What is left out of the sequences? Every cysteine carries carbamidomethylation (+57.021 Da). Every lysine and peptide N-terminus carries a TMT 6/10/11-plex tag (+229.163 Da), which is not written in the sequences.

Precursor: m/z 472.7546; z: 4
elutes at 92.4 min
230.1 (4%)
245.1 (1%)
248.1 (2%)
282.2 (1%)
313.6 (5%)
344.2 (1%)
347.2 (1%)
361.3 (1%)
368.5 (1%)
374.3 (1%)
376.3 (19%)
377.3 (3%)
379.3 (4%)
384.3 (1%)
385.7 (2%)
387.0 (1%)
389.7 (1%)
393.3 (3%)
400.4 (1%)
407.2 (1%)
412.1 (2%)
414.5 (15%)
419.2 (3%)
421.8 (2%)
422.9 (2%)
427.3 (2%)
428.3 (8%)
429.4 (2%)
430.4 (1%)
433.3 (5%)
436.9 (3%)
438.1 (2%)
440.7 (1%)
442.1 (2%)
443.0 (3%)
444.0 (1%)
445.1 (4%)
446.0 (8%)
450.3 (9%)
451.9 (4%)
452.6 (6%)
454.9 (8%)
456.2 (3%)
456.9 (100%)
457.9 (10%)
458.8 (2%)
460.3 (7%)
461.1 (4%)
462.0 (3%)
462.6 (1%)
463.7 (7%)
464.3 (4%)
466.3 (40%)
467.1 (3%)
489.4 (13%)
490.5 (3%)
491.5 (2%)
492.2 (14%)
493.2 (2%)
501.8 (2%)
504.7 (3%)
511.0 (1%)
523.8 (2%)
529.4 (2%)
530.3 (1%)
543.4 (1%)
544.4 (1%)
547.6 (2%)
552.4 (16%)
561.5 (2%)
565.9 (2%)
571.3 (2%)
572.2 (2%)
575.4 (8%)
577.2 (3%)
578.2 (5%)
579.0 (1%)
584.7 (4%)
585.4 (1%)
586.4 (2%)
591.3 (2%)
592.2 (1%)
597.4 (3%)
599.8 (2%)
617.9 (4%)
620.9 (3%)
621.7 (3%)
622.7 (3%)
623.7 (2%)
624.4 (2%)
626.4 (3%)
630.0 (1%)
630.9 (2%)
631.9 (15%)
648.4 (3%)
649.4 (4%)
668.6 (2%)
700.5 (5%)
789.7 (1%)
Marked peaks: {"376.3": "y1", "414.5": "y8^3", "466.3": "y10^3", "489.4": "y2", "490.5": "y2 M+1", "492.2": "b2", "493.2": "b2 M+1", "552.4": "y7^2", "626.4": "y3", "631.9": "b9^2", "648.4": "b4"}
Leading candidate: M(+15.99)DVGHGCFIHIK
Reliability: 0.99
Not ruled out: none
Molecular formula: C78[13C]8H136N20[15N]2O21S2
Error: -0.4 ppm
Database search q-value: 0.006
Observed mass: 1886.989 Da
Stretches of unproven order: M1-D2, V3-G4, G6-I9

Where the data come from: The biological source of the sample is Mus musculus. The proteins had been digested by trypsin. Peptides were fragmented with CID and the spectra were recorded on Orbitrap Fusion Lumos. Fragment m/z values are accurate only to about 0.5.